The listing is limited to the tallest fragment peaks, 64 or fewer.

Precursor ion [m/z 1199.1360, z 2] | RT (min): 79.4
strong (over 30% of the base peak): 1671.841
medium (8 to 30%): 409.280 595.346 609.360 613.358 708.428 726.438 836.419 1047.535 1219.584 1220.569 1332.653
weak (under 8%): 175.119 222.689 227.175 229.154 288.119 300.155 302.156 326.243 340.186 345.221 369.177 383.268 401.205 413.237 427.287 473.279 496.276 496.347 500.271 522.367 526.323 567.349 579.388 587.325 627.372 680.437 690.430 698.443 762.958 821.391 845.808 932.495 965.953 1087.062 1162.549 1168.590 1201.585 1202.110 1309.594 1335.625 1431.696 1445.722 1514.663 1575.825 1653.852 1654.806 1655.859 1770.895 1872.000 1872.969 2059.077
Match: LLIGETVPEILGN[Deamidated]DLTMNQGIR
Confidence: near certain, 99%
Precursor error: -1.9 ppm; Protein: Bacterioferritin BfrB (bfrB, P73287); Residues: 77-98; Taxon: Synechocystis sp.; Precursor neutral mass: 2396.257 Da
Identified fragments: 175.119 = y1+, 227.175 = b2+, 288.119 = internal GET, 300.155 = internal IGE, 340.186 = internal PEI, 345.221 = y3+, 401.205 = internal IGET, 413.237 = internal LIGE, 473.279 = y4+, 526.323 = b5+, 587.325 = y5+, 609.360 = b6-H2O+, 627.372 = b6+, 698.443 = a7+, 708.428 = b7-H2O+, 726.438 = b7+, 836.419 = y15++, 932.495 = y8+, 1047.535 = y9+, 1162.549 = y10+, 1219.584 = y11+, 1332.653 = y12+, 1445.722 = y13+, 1654.806 = y15-NH3+, 1671.841 = y15+, 1770.895 = y16+

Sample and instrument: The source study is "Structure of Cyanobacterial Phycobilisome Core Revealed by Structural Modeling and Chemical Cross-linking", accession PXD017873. Sample from Synechocystis sp. PCC 6803 substr. GT-S. Experimental condition: treatment: BS3 chemical cross-linking. Peptides were produced with trypsin as the protease. Which instrument? Q Exactive HF.